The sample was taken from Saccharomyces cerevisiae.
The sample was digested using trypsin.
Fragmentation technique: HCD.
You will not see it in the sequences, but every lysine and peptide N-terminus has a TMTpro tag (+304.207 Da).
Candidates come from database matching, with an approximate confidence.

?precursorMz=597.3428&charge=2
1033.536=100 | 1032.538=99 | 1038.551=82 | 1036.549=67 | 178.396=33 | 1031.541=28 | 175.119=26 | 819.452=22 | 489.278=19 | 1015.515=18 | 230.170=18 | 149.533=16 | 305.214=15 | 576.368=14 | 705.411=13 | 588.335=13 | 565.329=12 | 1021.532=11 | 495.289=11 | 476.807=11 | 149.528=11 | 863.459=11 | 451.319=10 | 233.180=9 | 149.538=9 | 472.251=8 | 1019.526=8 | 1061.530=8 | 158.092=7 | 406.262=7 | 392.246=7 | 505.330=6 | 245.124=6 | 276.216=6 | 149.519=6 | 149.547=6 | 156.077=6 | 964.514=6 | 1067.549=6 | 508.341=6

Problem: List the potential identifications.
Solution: SLAENLSR
Match probability: 99%
Other candidates: nothing close

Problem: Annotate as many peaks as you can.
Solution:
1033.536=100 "n/a" | 1032.538=99 "n/a" | 1038.551=82 "n/a" | 1036.549=67 "n/a" | 178.396=33 "n/a" | 1031.541=28 "n/a" | 175.119=26 "y1" | 819.452=22 "b5" | 489.278=19 "y4" | 1015.515=18 "n/a" | 230.170=18 "n/a" | 149.533=16 "n/a" | 305.214=15 "whole tag" | 576.368=14 "b3" | 705.411=13 "b4" | 588.335=13 "precursor-H2O++" | 565.329=12 "n/a" | 1021.532=11 "n/a" | 495.289=11 "n/a" | 476.807=11 "n/a" | 149.528=11 "n/a" | 863.459=11 "n/a" | 451.319=10 "n/a" | 233.180=9 "n/a" | 149.538=9 "n/a" | 472.251=8 "y4-NH3" | 1019.526=8 "n/a" | 1061.530=8 "n/a" | 158.092=7 "y1-NH3" | 406.262=7 "n/a" | 392.246=7 "b1" | 505.330=6 "b2" | 245.124=6 "y2-NH3" | 276.216=6 "n/a" | 149.519=6 "n/a" | 149.547=6 "n/a" | 156.077=6 "n/a" | 964.514=6 "n/a" | 1067.549=6 "n/a" | 508.341=6 "n/a"

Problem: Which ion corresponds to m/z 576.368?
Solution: m/z 576.368 = b3; the first 3 residues (SLA), charge 1+.

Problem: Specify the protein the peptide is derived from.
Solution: Medium-chain fatty acid ethyl ester synthase/esterase 2 (EHT1, P38295), residues 185 to 192.

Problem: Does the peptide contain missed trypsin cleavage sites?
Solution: No, none.